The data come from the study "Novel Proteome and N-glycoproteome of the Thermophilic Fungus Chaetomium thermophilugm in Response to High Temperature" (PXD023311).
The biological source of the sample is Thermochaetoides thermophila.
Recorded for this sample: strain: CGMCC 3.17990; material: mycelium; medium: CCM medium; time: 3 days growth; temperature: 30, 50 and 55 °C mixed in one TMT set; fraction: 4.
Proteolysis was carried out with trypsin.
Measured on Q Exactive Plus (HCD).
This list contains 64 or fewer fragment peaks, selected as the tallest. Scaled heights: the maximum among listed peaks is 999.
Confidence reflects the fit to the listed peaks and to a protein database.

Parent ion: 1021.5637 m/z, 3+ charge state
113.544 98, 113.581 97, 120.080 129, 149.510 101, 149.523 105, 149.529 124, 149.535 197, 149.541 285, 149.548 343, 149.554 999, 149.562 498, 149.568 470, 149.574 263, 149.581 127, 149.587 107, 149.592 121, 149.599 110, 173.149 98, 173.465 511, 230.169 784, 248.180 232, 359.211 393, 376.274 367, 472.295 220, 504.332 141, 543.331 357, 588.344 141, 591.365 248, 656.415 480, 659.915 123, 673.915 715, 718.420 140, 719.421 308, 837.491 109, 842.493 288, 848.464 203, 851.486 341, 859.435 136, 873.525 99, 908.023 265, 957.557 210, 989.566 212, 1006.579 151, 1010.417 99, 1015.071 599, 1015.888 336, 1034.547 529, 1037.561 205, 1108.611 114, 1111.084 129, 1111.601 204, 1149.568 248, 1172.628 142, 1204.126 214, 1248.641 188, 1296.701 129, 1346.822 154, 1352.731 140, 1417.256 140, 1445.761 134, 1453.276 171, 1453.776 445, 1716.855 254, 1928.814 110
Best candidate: (+229.16)-EIALWFK(+229.16)PEELVDWEQSQK(+229.16), confident, 99%
Modifications: a TMT 6/10/11-plex tag on the N-terminus, a TMT 6/10/11-plex tag on K7 and a TMT 6/10/11-plex tag on K19; Molecular formula: C135[13C]12H223N28[15N]3O39; Error: -1.3 ppm; Matched intensity: 55%; Bond coverage: 16 of 18; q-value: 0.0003; From protein: Nucleoside diphosphate kinase (CTHT_0064950, G0SG41); Residues: 129-147; Neutral mass: 3061.669 Da; Order taken from the database: P8-E10
Labelled peaks:
113.544 98 "?", 113.581 97 "?", 120.080 129 "immonium F", 149.510 101 "?", 149.523 105 "?", 149.529 124 "?", 149.535 197 "?", 149.541 285 "?", 149.548 343 "?", 149.554 999 "?", 149.562 498 "?", 149.568 470 "?", 149.574 263 "?", 149.581 127 "?", 149.587 107 "?", 149.592 121 "?", 149.599 110 "?", 173.149 98 "?", 173.465 511 "?", 230.169 784 "tag ion", 248.180 232 "?", 359.211 393 "b1", 376.274 367 "y1", 472.295 220 "b2", 504.332 141 "y2", 543.331 357 "b3", 588.344 141 "?", 591.365 248 "y3", 656.415 480 "b4", 659.915 123 "?", 673.915 715 "b7^2+", 718.420 140 "?", 719.421 308 "y4", 837.491 109 "?", 842.493 288 "b5", 848.464 203 "y5", 851.486 341 "b10^2+", 859.435 136 "?", 873.525 99 "?", 908.023 265 "b11^2+", 957.557 210 "b12^2+", 989.566 212 "b6", 1006.579 151 "?", 1010.417 99 "?", 1015.071 599 "b13^2+", 1015.888 336 "precursor-NH3^3+", 1034.547 529 "y6", 1037.561 205 "y13^2+", 1108.611 114 "?", 1111.084 129 "y14^2+", 1111.601 204 "?", 1149.568 248 "y7", 1172.628 142 "b15^2+", 1204.126 214 "y15^2+", 1248.641 188 "y8", 1296.701 129 "?", 1346.822 154 "b7", 1352.731 140 "y18^2+", 1417.256 140 "?", 1445.761 134 "?", 1453.276 171 "?", 1453.776 445 "?", 1716.855 254 "y12", 1928.814 110 "?"